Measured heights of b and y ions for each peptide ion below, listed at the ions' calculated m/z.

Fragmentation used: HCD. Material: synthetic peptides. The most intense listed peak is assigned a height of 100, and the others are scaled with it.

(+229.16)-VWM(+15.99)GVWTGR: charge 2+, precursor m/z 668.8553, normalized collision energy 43
175.119	48	y1
232.140	37	y2
260.137	3	y4^2
329.239	100	b1
333.188	11	y3
515.318	24	b2
519.267	13	y4
618.336	4	y5
662.353	6	b3
675.357	24	y6
719.375	7	b4
818.443	3	b5

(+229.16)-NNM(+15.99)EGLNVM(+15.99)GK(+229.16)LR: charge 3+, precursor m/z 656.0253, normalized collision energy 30
175.119	100	y1
288.203	8	y2
344.213	56	b1
351.745	28	y4^2
425.263	8	y5^2
458.256	20	b2
474.797	12	y6^2
531.818	16	y7^2
605.291	12	b3
616.871	68	y9^2
681.392	20	y10^2
702.482	16	y4
734.334	48	b4
754.910	16	y11^2
791.356	44	b5
811.931	16	y12^2
839.936	8	b11^2
849.518	16	y5
896.479	36	b12^2
1018.482	36	b7
1117.551	12	b8

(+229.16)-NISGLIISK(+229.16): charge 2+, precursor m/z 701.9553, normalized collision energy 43
344.213	100	b1
376.276	31	y1
457.297	29	b2
463.308	47	y2
544.329	19	b3
576.392	28	y3
601.351	42	b4
689.476	13	y4
714.435	49	b5
802.560	3	y5
827.519	24	b6
859.581	6	y6
940.603	5	b7
946.613	9	y7
1027.635	1	b8
1059.698	2	y8

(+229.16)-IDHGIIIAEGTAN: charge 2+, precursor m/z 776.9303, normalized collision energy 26
133.061	10	y1
204.098	17	y2
305.146	8	y3
362.167	18	y4
439.768	70	b6^2
458.281	8	b2
491.210	22	y5
496.311	60	b7^2
531.829	67	b8^2
562.247	27	y6
595.340	10	b3
596.350	100	b9^2
624.861	73	b10^2
675.385	58	b11^2
710.904	22	b12^2
765.446	27	b5
788.415	3	y8
878.530	30	b6
991.614	37	b7
1062.651	22	b8
1191.693	13	b9
1248.715	5	b10

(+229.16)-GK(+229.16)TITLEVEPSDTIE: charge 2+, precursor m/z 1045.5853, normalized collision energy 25
148.060	1	y1
261.145	5	y2
362.192	2	y3
477.219	2	y4
601.381	21	b7^2
650.916	28	b8^2
661.304	100	y6
715.437	95	b9^2
745.497	4	b3
763.963	9	b10^2
790.346	17	y7
807.479	12	b11^2
858.581	5	b4
864.993	85	b12^2
889.415	4	y8
915.517	71	b13^2
959.629	7	b5
972.059	82	b14^2
1018.458	4	y9
1072.713	12	b6
1131.542	2	y10
1201.756	10	b7
1300.824	14	b8
1429.867	29	b9

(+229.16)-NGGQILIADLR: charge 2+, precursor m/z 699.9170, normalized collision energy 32
288.203	100	y2
344.213	6	b1
401.235	2	b2
403.230	1	y3
458.256	2	b3
474.267	2	y4
586.315	8	b4
699.399	13	b5
812.483	14	b6
925.567	9	b7
996.604	4	b8
998.599	2	y9
1055.621	4	y10
1111.631	51	b9

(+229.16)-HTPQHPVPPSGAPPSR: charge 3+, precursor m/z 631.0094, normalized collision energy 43
175.119	14	y1
347.198	15	b4^2
359.204	4	y3
367.229	37	b1
384.704	31	y8^2
415.727	40	b5^2
433.230	47	y9^2
456.257	44	y4
464.254	10	b6^2
468.277	74	b2
527.294	7	y5
584.315	22	y6
671.347	46	y7
693.388	92	b4
768.400	56	y8
830.447	25	b5
865.453	100	y9
964.521	5	y10
1061.574	19	y11

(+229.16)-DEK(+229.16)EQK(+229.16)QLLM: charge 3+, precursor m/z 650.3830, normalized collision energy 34
150.058	15	y1
263.142	13	y2
345.197	100	b1
416.252	17	b3^2
474.240	26	b2
480.774	45	b4^2
544.803	28	b5^2
723.432	9	b6^2
738.455	11	y8^2
787.461	17	b7^2
802.976	19	y9^2
831.498	15	b3
844.003	6	b8^2
861.543	11	y5
960.540	6	b4
989.602	9	y6
1088.599	4	b5
1118.644	6	y7

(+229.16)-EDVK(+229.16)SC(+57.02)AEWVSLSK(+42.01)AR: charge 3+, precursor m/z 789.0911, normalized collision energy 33
175.119	49	y1
246.156	8	y2
359.213	19	b1
416.262	6	y3
465.787	16	b4^2
474.240	67	b2
503.294	14	y4
573.308	7	b3
589.318	22	b6^2
616.378	16	y5
624.837	24	b7^2
689.358	100	b8^2
703.410	56	y6
782.398	54	b9^2
802.478	33	y7
831.932	32	b10^2
875.448	15	b11^2
931.990	8	b12^2
946.517	21	y14^2
975.506	13	b13^2
988.557	23	y8
1004.030	10	y15^2
1096.077	16	b15^2
1117.600	8	y9
1435.700	5	y12

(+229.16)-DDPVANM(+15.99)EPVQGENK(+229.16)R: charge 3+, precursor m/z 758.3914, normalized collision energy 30
175.119	6	y1
266.692	1	y2^2
323.714	10	y3^2
345.197	14	b1
388.235	5	y4^2
416.746	4	y5^2
460.224	100	b2
480.775	4	y6^2
557.277	3	b3
578.835	64	y8^2
643.357	5	y9^2
646.420	2	y3
656.345	15	b4
716.874	2	y10^2
727.382	12	b5
773.896	3	y11^2
809.414	4	y12^2
832.484	5	y5
841.425	7	b6
907.475	37	y14^2
960.542	3	y6
964.989	3	y15^2
988.461	1	b7
1117.503	7	b8
1156.664	9	y8
1285.706	1	y9

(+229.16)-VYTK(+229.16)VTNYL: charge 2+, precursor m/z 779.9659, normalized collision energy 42
132.102	1	y1
295.165	8	y2
329.239	100	b1
475.807	41	b4^2
492.302	41	b2
525.342	20	b5^2
575.865	15	b6^2
593.350	25	b3
632.887	22	b7^2
714.419	3	b8^2
950.608	5	b4
966.582	5	y6
1049.676	1	b5
1067.630	3	y7
1230.693	5	y8

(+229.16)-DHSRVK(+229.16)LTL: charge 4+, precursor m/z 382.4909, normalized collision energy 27
132.102	21	y1
233.150	15	y2
241.632	5	b2^2
242.468	1	b4^3
345.197	19	b1
363.198	3	b4^2
394.577	50	b6^3
432.271	100	b7^3
465.954	76	b8^3
479.834	2	y6^2
482.256	1	b2
523.350	17	y7^2

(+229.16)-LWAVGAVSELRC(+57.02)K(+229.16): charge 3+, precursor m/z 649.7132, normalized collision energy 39
343.254	100	b1
376.276	26	y1
403.249	52	y4^2
511.287	4	y6^2
529.334	49	b2
536.306	58	y2
560.821	3	y7^2
596.339	4	y8^2
600.371	81	b3
624.850	16	y9^2
674.384	19	y10^2
692.407	4	y3
699.439	31	b4
709.903	26	y11^2
756.461	54	b5
802.943	36	y12^2
805.492	14	y4
827.498	47	b6
926.566	12	b7
1013.598	6	b8
1021.566	15	y6
1120.635	12	y7
1142.641	13	b9
1191.672	12	y8
1248.693	46	y9
1347.762	22	y10
1418.799	20	y11